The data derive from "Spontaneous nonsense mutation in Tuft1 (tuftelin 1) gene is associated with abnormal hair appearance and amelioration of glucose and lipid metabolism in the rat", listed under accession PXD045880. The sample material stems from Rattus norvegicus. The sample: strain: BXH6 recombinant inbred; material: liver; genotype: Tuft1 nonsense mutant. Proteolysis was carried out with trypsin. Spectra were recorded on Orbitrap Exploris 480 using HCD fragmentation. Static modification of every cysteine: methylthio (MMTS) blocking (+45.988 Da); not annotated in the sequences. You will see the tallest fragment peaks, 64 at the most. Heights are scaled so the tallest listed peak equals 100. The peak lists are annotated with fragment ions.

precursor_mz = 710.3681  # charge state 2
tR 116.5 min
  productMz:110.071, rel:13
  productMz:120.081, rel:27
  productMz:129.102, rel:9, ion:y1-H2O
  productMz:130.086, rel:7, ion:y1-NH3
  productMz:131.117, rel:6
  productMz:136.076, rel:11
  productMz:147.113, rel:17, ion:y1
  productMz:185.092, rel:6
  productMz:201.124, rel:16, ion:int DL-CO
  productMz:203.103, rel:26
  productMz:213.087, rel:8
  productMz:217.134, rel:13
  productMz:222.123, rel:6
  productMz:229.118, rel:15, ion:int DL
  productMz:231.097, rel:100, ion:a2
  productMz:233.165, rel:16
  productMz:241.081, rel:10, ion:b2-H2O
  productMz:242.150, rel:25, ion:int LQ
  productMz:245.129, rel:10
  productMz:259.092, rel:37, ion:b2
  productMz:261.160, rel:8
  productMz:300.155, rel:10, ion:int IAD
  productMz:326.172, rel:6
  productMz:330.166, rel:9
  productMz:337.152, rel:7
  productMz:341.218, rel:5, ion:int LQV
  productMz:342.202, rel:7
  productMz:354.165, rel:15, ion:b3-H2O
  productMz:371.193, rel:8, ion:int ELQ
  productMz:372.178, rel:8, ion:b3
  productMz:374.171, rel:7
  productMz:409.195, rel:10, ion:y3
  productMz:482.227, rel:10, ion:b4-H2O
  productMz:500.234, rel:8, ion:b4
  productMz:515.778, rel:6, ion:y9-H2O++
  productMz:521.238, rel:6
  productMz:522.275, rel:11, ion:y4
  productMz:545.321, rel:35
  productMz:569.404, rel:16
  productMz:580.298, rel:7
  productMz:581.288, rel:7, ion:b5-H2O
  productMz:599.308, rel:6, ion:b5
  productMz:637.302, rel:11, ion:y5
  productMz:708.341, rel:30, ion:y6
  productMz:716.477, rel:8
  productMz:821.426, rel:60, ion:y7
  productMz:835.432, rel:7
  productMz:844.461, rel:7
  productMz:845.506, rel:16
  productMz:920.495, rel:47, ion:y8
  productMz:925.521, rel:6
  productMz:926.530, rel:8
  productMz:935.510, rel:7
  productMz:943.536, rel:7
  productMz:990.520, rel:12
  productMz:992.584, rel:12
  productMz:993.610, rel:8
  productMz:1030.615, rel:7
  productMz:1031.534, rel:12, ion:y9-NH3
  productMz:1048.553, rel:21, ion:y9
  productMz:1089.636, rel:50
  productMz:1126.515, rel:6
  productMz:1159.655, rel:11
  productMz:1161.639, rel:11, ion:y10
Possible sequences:
1) EELQVIADLCIK - 0.99
Modified residues: only the fixed ones
Calculated monoisotopic mass: 1418.7149 Da
Error: +4.7 ppm
Share of listed intensity explained: 55%
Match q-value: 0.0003
Observed mass: 1418.722 Da